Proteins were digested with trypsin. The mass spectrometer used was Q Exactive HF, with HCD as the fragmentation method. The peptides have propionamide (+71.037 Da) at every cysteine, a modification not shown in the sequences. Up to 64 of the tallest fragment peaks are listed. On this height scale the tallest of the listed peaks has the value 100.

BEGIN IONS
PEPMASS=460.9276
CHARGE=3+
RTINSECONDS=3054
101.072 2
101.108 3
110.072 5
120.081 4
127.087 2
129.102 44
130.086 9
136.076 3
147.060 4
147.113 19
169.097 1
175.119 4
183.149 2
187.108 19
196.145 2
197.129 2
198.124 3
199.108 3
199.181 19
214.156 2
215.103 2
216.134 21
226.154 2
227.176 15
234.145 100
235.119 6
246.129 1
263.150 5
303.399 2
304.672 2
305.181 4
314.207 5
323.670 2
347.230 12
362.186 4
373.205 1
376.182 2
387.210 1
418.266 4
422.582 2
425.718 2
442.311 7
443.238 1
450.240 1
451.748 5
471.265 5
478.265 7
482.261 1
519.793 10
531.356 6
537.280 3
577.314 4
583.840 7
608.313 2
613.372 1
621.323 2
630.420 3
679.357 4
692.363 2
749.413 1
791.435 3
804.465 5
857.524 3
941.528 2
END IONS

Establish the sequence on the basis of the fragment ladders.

Neutral mass 1379.761 Da (precursor m/z 460.9276, 3+).

The y ladder begins at 19.018 (water plus a proton) and is read from the C-terminus:
y1 147.113: +128.095 = K
y2 234.145: +87.032 = S
y3 305.181: +71.036 = A
y4 418.266: +113.085 = L/I
y5 531.356: +113.090 = L/I
y6 630.420: +99.064 = V
y7 804.465: +174.045 = C(+71.04)
y8 941.528: +137.063 = H
The whole peptide (MH+) lies 439.24 above the last y ion, matching a stretch of undetermined residues

The b ions, taken from the N-terminus, build up from a proton (1.007):
b2 215.103: +214.096 = a mass that would fit D + V
b 577.314: +362.211 = a stretch of undetermined residues

From b 215.103, y 941.528 and the neutral mass: 225.14 = a mass that would fit K + P

From these steps alone: [gap 214.096][gap 225.14]HCVLLASK. L = Leu or Ile.

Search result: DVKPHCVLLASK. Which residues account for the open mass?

214.096 Da is DV, whose residues add up to 214.095.
225.14 Da is KP, whose residues add up to 225.148.
Peptide mass: 1379.760 Da (calculated).

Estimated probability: 0.99
Assigned peaks:
ion	m/z
y1	147.113
y2	234.145
y3	305.181
y4	418.266
y5	531.356
y6	630.420
y7	804.465
y8	941.528
y8(2+)	471.265
y9(2+)	519.793
y10(2+)	583.840
y11(3+)	422.582
b2	215.103
b5	577.314
b6(2+)	376.182
b7(2+)	425.718
b8(2+)	482.261
y1-18	129.102
y1-17	130.086
y2-18	216.134
a2	187.108
internal-LL-28	199.181
internal-KP	226.154
internal-LL	227.176
internal-PH	235.119
internal-CVL	387.210
internal-PHCVL	621.323
imm K	101.108
imm H	110.072